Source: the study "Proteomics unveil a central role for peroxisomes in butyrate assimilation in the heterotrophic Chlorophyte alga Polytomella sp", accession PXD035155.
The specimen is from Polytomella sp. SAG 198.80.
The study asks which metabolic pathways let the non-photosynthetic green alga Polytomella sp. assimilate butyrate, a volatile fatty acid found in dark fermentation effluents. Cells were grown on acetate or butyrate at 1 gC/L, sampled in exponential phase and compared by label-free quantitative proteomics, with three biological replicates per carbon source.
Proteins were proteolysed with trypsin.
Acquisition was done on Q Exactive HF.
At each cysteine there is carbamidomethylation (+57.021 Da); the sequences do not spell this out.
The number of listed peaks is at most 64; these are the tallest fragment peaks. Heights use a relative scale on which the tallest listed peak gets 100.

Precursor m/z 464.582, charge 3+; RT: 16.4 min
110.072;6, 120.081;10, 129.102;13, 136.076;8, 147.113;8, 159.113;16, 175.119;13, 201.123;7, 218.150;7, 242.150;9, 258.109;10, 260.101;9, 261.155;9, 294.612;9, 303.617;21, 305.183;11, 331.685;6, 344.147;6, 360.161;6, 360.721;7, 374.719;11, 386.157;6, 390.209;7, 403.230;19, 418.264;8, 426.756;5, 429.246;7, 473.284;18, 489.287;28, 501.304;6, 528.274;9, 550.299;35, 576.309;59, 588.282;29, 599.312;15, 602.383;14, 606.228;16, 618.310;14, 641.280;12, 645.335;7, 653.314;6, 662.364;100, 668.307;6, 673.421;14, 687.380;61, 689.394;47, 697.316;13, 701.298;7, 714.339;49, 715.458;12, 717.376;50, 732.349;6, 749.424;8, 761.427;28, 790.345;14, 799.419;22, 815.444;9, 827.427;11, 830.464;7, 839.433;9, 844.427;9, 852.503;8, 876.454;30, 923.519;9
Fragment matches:
mz,ion
147.113,y1
218.150,y2
305.183,y3
418.264,y4
602.383,y6
673.421,y7
260.101,b4²⁺
606.228,b5
303.617,b5²⁺
360.161,b6²⁺
790.345,b7
129.102,y1-H2O
201.123,y2-NH3
386.157,b3-H2O
294.612,b5-H2O²⁺
701.298,b6-H2O
110.072,immonium H
ID: HEHDSLALALSAK, 99%
PTMs: none
Intensity explained: 17%
Backbone bonds with an ion: 8 of 12
Source protein: Uncharacterized protein (PPAR00522_LOCUS21968, A0A7S0VWS2)
Residues: 169-181
Precursor neutral mass: 1390.724 Da
Stretches of unproven order: H1-D4, L8-A9